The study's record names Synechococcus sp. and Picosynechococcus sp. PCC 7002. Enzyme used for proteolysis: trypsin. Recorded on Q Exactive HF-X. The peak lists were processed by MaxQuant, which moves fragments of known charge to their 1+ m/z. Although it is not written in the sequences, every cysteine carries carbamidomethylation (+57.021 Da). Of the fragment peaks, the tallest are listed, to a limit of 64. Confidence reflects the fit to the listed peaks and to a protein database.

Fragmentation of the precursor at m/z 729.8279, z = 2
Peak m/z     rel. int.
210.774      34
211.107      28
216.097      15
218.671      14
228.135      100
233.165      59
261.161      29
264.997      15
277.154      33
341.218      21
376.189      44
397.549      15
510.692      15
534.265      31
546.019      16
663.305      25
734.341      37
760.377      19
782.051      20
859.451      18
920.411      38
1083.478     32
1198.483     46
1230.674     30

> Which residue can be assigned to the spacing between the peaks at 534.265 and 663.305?
The gap is 129.040, which matches glutamate (E), residue mass 129.043.

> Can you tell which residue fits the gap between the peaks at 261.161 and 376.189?
gap=115.028; residue=aspartate (D); residue mass=115.027

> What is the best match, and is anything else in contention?
LFDYGEAESASGGR
Match confidence: high, 99%

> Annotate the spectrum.
216.097 is internal ASG; 233.165 is a2; 261.161 is b2; 376.189 is b3; 534.265 is y6; 663.305 is y7; 734.341 is y8; 920.411 is y10; 1083.478 is b10; 1198.483 is y12

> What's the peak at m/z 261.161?
Ion: b2. m/z: 261.161. Corresponds to the first 2 residues (LF), charge 1+.

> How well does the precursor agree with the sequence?
Error in ppm: -0.7 (calculated m/z 729.8284).

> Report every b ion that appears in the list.
b2, b3 and b10.